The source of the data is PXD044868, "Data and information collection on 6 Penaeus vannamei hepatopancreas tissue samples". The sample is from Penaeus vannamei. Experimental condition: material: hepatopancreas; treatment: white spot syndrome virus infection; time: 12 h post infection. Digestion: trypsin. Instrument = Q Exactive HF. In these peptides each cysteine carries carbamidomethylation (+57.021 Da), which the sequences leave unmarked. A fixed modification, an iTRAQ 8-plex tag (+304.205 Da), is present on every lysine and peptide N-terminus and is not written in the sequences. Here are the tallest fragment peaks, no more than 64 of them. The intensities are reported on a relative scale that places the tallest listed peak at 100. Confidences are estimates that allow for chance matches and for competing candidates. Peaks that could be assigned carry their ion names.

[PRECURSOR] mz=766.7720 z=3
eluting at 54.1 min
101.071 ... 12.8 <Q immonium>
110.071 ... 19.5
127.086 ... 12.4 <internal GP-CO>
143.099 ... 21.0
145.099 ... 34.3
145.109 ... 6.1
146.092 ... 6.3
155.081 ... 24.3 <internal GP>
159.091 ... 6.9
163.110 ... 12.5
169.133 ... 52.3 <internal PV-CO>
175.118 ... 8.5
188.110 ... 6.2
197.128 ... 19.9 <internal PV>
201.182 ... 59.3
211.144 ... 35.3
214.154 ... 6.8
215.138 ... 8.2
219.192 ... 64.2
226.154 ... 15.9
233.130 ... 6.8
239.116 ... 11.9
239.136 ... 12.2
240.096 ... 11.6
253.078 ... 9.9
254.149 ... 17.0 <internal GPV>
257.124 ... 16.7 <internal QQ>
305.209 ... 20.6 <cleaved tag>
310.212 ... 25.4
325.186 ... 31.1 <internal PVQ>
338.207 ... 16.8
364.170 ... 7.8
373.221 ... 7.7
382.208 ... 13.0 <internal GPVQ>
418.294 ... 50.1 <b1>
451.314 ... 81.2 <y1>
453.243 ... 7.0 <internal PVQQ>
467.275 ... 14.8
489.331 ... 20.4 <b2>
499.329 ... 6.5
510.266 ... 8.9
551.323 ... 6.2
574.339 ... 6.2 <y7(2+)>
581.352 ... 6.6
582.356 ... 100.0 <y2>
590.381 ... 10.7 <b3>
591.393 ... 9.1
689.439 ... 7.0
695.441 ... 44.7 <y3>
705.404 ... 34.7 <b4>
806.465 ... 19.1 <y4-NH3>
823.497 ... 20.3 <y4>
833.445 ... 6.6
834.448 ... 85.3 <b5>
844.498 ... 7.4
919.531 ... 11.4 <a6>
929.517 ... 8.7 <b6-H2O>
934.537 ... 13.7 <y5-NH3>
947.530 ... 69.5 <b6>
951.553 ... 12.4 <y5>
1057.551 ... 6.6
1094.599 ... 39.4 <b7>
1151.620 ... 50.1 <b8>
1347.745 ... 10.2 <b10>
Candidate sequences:
1) IATDEIFGPVQQIMK [99%]
Chemical formula: C90[13C]14H172N24[15N]2O29S | Theoretical neutral mass: 2297.2915 Da | Cleavages seen: 13 of 14 | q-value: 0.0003 | Protein's organism: Penaeus vannamei